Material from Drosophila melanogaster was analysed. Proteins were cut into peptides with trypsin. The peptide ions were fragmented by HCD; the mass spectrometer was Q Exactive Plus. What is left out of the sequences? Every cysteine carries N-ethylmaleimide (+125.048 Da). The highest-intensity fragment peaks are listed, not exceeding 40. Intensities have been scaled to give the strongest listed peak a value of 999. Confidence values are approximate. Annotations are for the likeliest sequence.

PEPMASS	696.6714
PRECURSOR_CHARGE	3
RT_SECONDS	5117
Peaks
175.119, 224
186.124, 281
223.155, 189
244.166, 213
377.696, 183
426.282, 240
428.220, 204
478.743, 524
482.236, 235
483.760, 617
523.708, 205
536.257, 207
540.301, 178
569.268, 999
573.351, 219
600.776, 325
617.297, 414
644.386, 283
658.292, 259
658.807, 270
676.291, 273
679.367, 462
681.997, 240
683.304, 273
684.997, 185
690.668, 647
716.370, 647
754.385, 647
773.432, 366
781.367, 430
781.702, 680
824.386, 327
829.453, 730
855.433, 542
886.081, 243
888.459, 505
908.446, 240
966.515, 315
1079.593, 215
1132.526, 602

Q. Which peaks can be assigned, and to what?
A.
y1+	175.119
int(GK)	186.124
y7++	377.696
b4+	426.282
y8++	428.220
y9++	478.743
y4+	482.236
y10++	536.257
y5+	569.268
b5+	573.351
y11++	600.776
b11++	617.297
b6+	644.386
y12++	658.292
b12-H2O++	658.807
p-H2O+++	690.668
y7+	754.385
b7+	773.432
y8+	855.433
b8+	888.459
b10+	1132.526

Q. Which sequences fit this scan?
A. RIGVFAEDEDTTGKSYSGR (99%)

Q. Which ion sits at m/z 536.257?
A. The ion observed at m/z 536.257 is y10++. It represents the last 10 residues (DTTGKSYSGR), charge 2+.

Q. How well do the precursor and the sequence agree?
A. The calculated m/z equals 696.6713; accordingly, the error equals +0.2 ppm.